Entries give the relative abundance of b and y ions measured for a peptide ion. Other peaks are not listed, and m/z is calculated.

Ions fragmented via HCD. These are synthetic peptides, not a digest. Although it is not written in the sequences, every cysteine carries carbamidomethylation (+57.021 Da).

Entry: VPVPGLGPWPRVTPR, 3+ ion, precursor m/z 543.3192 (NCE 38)
666.880 / 100 [y12²⁺], 197.128 / 27 [b2], 618.354 / 18 [y11²⁺], 716.415 / 12 [y13²⁺], 533.301 / 8 [y9²⁺], 589.843 / 6 [y10²⁺], 764.941 / 6 [y14²⁺], 175.119 / 5 [y1], 504.791 / 3 [y8²⁺], 272.172 / 2 [y2],
296.197 / 2 [b3], 717.429 / 2 [b8]

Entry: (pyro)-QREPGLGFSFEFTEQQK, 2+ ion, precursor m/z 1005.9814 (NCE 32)
1231.574 / 100 [b11], 1608.733 / 71 [b14], 397.183 / 51 [b3], 664.341 / 48 [b6], 868.431 / 47 [b8], 1378.643 / 43 [b12], 275.171 / 38 [y2], 633.320 / 36 [y5], 1736.792 / 35 [b15], 1102.532 / 34 [b10],
780.389 / 33 [y6], 147.113 / 32 [y1], 955.463 / 32 [b9], 532.273 / 31 [y4], 268.140 / 29 [b2], 1479.690 / 28 [b13], 403.230 / 24 [y3], 721.363 / 22 [b7], 616.291 / 16 [b11²⁺], 909.431 / 15 [y7],
1143.532 / 15 [y9], 1347.622 / 15 [y11], 551.257 / 14 [b5], 1614.780 / 13 [y14], 1864.850 / 12 [b16], 740.349 / 11 [b13²⁺], 1056.500 / 11 [y8], 807.894 / 8 [y14²⁺], 932.929 / 6 [b16²⁺], 478.235 / 5 [b9²⁺],
1290.600 / 5 [y10], 494.236 / 4 [b4], 434.719 / 2 [b8²⁺], 804.870 / 2 [b14²⁺]

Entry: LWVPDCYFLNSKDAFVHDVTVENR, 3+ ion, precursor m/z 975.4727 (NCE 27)
300.171 / 100 [b2], 1263.589 / 45 [y21²⁺], 399.239 / 13 [b3], 832.416 / 10 [y7], 969.475 / 10 [y8], 1313.124 / 7 [y22²⁺], 643.828 / 6 [y11²⁺], 717.389 / 6 [y6], 865.926 / 6 [y15²⁺], 922.469 / 6 [y16²⁺],
1068.543 / 6 [y9], 1077.534 / 6 [y18²⁺], 289.162 / 4 [y2], 485.241 / 4 [y8²⁺], 765.389 / 4 [y13²⁺], 1157.550 / 4 [y19²⁺], 1401.676 / 4 [y12], 618.321 / 3 [y5], 996.003 / 3 [y17²⁺]

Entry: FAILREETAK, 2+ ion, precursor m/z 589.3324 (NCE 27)
1031.552 / 100 [b9], 147.113 / 98 [y1], 219.113 / 60 [b2], 480.280 / 55 [y8²⁺], 960.515 / 55 [b8], 859.467 / 47 [b7], 319.198 / 43 [y3], 515.798 / 43 [y9²⁺], 218.150 / 42 [y2], 959.552 / 39 [y8],
846.468 / 37 [y7], 332.197 / 19 [b3], 733.384 / 18 [y6], 730.425 / 17 [b6], 448.240 / 16 [y4], 1030.589 / 15 [y9], 601.382 / 11 [b5], 577.283 / 10 [y5], 430.237 / 8 [b7²⁺], 423.738 / 5 [y7²⁺],
445.281 / 2 [b4]

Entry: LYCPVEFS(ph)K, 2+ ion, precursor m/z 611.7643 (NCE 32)
786.343 / 100 [y6], 277.155 / 92 [b2], 147.113 / 59 [y1], 437.185 / 47 [b3], 946.374 / 36 [y7], 314.111 / 12 [y2]